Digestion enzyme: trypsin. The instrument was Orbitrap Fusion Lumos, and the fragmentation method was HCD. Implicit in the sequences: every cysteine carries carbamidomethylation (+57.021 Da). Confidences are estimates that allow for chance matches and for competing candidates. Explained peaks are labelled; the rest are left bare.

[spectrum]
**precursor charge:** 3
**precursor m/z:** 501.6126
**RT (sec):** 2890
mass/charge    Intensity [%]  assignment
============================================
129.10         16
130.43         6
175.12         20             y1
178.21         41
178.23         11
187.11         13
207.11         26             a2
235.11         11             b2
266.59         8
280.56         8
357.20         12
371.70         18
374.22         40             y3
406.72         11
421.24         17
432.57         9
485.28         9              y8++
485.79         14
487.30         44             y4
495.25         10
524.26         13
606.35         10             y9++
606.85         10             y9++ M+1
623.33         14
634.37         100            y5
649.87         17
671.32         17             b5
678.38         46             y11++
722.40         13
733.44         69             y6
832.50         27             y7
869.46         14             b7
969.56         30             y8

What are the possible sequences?
FSGK[GG]HVVFIAQR
Certainty: 99%
Lower-ranked matches: -

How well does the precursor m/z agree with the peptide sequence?
+0.4 ppm, based on a calculated m/z of 501.6124.

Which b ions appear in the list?
b2, b5 and b7.

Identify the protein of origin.
Small ribosomal subunit protein eS7 (RPS7, P62081), residues 87 to 98.